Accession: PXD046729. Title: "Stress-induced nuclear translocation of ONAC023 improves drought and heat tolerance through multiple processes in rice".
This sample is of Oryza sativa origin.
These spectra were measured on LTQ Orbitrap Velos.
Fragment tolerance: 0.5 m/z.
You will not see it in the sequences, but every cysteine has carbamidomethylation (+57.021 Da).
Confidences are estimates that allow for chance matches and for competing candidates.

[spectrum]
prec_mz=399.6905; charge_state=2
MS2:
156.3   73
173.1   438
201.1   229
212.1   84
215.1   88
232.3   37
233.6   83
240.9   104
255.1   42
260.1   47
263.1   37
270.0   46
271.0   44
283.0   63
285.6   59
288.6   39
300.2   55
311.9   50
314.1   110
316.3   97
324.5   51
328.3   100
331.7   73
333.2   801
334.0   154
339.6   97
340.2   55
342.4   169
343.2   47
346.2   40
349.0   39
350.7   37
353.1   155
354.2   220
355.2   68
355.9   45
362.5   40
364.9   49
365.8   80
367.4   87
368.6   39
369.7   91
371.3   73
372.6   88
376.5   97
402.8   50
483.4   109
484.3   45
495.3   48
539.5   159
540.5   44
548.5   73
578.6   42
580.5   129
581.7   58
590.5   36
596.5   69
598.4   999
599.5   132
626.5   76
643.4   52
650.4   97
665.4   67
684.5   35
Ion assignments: 314.1 -> y2+; 371.3 -> y3+; 598.4 -> y5+; 201.1 -> b2+; 353.1 -> y3-H2O+; 354.2 -> y3-NH3+; 173.1 -> a2+; 355.2 -> y3-NH3+ M+1
Possible peptides: {"TVNLGS[+79.9663]K": "near certain, 98%"}
Formula: C30H56N9O14P; Calculated monoisotopic mass: 797.3684 Da; Precursor error: -2.5 ppm; Matched intensity: 33%; Measured neutral mass: 797.366 Da